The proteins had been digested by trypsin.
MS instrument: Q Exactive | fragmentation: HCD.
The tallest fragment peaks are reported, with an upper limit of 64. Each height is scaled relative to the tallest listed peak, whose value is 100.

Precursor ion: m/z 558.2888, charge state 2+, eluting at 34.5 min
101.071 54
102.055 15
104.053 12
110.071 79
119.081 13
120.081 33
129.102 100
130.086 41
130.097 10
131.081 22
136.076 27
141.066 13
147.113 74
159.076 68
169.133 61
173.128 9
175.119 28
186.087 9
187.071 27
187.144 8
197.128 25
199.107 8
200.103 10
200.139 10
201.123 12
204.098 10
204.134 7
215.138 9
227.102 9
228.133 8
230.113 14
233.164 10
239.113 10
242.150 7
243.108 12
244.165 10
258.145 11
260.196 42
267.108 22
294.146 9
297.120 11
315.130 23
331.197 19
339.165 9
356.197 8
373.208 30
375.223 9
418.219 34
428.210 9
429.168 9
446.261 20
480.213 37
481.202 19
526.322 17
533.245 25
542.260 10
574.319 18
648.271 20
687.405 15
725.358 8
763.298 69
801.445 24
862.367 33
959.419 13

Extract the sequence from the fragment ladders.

The precursor, m/z 558.2888 with charge state 2+, has neutral mass 1114.563 Da.

y ladder, read from the C-terminal end, beginning with water plus a proton (19.018):
y1 147.113: +128.095 = K
y2 260.196: +113.083 = L/I
y3 375.223: +115.027 = D
y4 446.261: +71.038 = A
y5 574.319: +128.058 = Q
y6 687.405: +113.086 = L/I
y7 801.445: +114.040 = N
From: last y ion; to: whole peptide (MH+); difference: 314.13 = perhaps Q + W (order unknown)

Reading the b ions from the N-terminus, with a proton (1.007) as the start:
b ion 187.071: +186.064 = perhaps W, or A + D, or E + G (order unknown)
b ion 315.130: +128.059 = Q
b ion 429.168: +114.038 = N
b ion 542.260: +113.092 = L/I

These steps get as far as [186.064 Da]QNLQADLK, leaving the gaps open. I and L are not distinguished.

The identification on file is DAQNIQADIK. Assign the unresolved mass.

186.064 Da is DA, whose residues add up to 186.064.
The peptide's calculated mass is 1114.562 Da.

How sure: 99%
Annotated peaks:
imm Q: 101.07
y1-H2O: 129.10
y1-NH3: 130.09
y1: 147.11
a2: 159.08
b2: 187.07
y2: 260.20
b3-H2O: 297.12
b3: 315.13
y3: 375.22
b4: 429.17
y4: 446.26
b5: 542.26
y5: 574.32
y6: 687.41
y7: 801.45